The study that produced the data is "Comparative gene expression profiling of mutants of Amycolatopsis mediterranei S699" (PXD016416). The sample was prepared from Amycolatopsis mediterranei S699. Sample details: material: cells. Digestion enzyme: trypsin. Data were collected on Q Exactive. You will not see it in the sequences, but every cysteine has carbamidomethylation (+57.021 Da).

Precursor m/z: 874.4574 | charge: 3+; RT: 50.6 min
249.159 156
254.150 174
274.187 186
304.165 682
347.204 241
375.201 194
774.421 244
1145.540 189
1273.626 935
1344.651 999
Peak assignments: {"y3 +TAR": 347.204, "y7": 774.421, "y13": 1273.626, "y14 +A": 1344.651, "internal FGV": 304.165}
Peptide call: M[+15.9949]PQKAFRFGVVAGANDAAGWLATAR
Match probability: 0.60